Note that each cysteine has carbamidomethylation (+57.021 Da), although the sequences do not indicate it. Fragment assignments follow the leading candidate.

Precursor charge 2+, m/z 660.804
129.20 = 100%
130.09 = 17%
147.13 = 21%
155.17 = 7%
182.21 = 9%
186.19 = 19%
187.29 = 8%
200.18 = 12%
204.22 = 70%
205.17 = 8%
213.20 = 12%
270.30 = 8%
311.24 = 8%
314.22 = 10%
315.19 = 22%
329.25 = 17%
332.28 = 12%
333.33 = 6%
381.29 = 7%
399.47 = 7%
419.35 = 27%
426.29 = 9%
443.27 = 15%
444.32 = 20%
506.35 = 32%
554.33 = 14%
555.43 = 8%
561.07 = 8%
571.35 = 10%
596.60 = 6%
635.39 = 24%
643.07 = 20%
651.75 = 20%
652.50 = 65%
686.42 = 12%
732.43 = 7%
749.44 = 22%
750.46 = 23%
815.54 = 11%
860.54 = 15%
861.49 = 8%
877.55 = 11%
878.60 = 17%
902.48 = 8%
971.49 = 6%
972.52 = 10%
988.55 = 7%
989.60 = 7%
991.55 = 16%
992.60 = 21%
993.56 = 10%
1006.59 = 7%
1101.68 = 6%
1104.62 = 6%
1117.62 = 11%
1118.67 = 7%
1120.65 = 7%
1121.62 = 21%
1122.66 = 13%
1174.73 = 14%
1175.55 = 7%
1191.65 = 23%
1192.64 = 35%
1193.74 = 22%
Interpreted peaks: 147.13: y1 +K | 204.22: y2 +G | 332.28: y3 +Q | 419.35: y4 +S | 506.35: y5 +S | 635.39: y6 +E | 750.46: y7 +N(deam) | 878.60: y8 +Q | 992.60: y9 +N | 1121.62: y10 +E | 1192.64: y11 +A | 200.18: b2 +KA | 329.25: b3 +E | 443.27: b4 +N | 571.35: b5 +Q | 686.42: b6 +N(deam) | 815.54: b7 +E | 902.48: b8 +S | 989.60: b9 +S | 1117.62: b10 +Q | 129.20: y1-H2O | 186.19: y2-H2O | 314.22: y3-H2O | 315.19: y3-NH3 | 732.43: y7-H2O | 1104.62: y10-NH3 | 182.21: b2-H2O | 311.24: b3-H2O | 426.29: b4-NH3 | 554.33: b5-NH3 | 971.49: b9-H2O | 972.52: b9-NH3 | 651.75: precursor-H2O^2 | 993.56: y9 iso1 | 1118.67: b10 iso1 | 1122.66: y10 iso1 | 1193.74: y11 iso1
Best match: KAENQN(deam)ESSQGK
Chance of being right: 85%
Could also be: KAEN(deam)QNESSQGK (10%)
The site of the modification is ambiguous.
Calculated monoisotopic mass: 1319.5953 Da
Cleavages seen: 11 of 11
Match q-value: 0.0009
Organism: Homo sapiens
Residues whose order the peaks leave open: none

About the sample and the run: The biological source of the sample is Homo sapiens. Sample details: strain: HEK293T; material: cells; treatment: tandem affinity purification with SFB-TLK1 bait; extract: streptavidin and S-protein affinity purified complexes. Proteolytic enzyme: trypsin. Instrument used: Orbitrap Fusion Lumos. Fragment m/z values are accurate only to about 0.5.